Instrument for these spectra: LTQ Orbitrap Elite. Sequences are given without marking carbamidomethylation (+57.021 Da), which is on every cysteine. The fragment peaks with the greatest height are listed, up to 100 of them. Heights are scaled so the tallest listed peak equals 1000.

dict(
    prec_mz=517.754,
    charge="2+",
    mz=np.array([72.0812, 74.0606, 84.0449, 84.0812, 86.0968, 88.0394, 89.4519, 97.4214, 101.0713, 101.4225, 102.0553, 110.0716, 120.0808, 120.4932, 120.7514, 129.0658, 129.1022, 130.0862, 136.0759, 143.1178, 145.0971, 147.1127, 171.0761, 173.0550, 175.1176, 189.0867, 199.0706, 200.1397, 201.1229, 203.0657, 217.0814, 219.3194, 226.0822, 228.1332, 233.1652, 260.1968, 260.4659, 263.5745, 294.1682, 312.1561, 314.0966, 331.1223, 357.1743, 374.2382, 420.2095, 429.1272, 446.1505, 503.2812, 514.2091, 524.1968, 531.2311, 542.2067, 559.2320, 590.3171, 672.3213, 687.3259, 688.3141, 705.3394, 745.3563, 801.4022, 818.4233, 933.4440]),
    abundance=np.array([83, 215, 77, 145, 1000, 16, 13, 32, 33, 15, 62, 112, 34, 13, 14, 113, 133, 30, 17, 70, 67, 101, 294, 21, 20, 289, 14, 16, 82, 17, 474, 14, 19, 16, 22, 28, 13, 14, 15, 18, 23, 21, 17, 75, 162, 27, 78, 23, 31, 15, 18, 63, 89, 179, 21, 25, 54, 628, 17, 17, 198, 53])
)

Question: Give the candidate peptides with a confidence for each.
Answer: TDIN[+0.9840]SENLK
ID confidence: confident, 99%
Also possible: -

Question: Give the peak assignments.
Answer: y1 at 147.1127, y2 at 260.1968, y3 at 374.2382, y4 at 503.2812, y5 at 590.3171, y6 at 705.3394, y7 at 818.4233, y8 at 933.4440, b2 at 217.0814, y1-H2O at 129.1022, y1-NH3 at 130.0862, y6-H2O at 687.3259, y6-NH3 at 688.3141, y7-NH3 at 801.4022, b2-H2O at 199.0706, b3-H2O at 312.1561, b5-H2O at 514.2091, a1 at 74.0606, a2 at 189.0867, int(NL-CO) at 200.1397, int(N[+0.9840]S) at 203.0657, int(NL) at 228.1332, int(SEN) at 331.1223, int(ENL) at 357.1743, int(N[+0.9840]SEN) at 446.1505, Imm-E-H2O at 84.0449, Imm-K-NH3 at 84.0812, Imm-L/I at 86.0968, Imm-D at 88.0394, Imm-E at 102.0553

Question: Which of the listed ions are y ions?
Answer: y1, y2, y3, y4, y5, y6, y7 and y8.